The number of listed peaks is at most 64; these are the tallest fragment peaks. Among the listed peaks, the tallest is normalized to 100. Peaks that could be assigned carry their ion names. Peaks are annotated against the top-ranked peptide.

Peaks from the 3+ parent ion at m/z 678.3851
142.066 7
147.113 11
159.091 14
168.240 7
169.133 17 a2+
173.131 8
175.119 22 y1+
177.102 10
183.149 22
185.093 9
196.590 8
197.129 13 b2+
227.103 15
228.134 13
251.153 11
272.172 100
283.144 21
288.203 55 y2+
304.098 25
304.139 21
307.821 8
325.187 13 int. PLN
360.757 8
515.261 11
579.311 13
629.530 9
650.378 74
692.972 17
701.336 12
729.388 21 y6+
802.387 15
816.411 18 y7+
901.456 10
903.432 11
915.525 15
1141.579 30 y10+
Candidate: VPLNVQLKPEVSPTQDIR (confidence 0.90)
Chemical formula: C90H153N25O28
Backbone bonds with an ion: 6 of 17
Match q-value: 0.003
Order not fixed by the main ion series: V1-P2, L3-K8, P9-V11, P13-D16

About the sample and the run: Species of origin: Bos taurus. Frozen pituitary tissue was bead-homogenised and the protein extracted, then digested with the PreOmics iST kit. Label-free LC-MS/MS used an M-Class UPLC coupled to a Q Exactive HF-X in random order. Proteins were quantified with MaxQuant. Sample conditions: material: anterior pituitary; time: 21 weeks of age. Enzymatic digestion was performed using trypsin. The method of fragmentation was HCD.